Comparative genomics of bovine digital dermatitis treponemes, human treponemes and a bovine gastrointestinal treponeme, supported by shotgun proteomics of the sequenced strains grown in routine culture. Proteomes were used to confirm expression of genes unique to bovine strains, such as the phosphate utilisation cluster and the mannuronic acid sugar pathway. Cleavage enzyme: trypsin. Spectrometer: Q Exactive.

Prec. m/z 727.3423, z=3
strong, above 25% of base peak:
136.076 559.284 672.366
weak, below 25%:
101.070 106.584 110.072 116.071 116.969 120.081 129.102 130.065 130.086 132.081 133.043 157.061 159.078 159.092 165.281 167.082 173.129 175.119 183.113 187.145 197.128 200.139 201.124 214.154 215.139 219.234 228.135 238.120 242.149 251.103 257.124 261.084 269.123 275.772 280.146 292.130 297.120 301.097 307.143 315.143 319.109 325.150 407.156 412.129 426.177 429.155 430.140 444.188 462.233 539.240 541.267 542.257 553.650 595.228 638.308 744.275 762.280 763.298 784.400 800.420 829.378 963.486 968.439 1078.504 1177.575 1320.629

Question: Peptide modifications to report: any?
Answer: Yes. Modification entry: carbamidomethylation on C4.

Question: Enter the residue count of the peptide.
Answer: The peptide is 18 residues long.

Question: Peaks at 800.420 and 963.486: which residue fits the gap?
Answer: That is a gap of 163.066, so it matches tyrosine (Y) (residue mass 163.063).

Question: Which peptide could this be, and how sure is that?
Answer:
* EWQC[Carbamidomethyl]GTIQVDYQLPSAER (confidence 99%)

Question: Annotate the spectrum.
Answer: y5 = 559.284, immonium Y = 136.076, y6 = 672.366, immonium Q = 101.070, y1 = 175.119, y8 = 963.486, b3-H2O = 426.177, y9 = 1078.504, y7 = 800.420, immonium W = 159.092, y10 = 1177.575, y5-NH3 = 542.257, y5²⁺ = 280.146, int(C[Carbamidomethyl]GT-H2O) = 301.097, int(TI-H2O) = 197.128, b6-H2O = 744.275, y4 = 462.233, int(QV-CO) = 200.139, int(YQ) = 292.130, int(IQ) = 242.149, int(C[Carbamidomethyl]GT) = 319.109, int(DYQ) = 407.156, int(TI) = 215.139, int(TI-CO) = 187.145, b3 = 444.188, y5-H2O = 541.267, b6 = 762.280, int(WQ) = 315.143, int(IQ-CO) = 214.154, int(QV) = 228.135, immonium C(cam) = 133.043

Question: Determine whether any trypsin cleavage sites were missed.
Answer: None.

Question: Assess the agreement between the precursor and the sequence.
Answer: The calculated m/z comes out at 727.3407, for an error of +2.1 ppm.

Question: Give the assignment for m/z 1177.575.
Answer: The peak at m/z 1177.575 comes from y10, that is, the last 10 residues (VDYQLPSAER), charge 1+.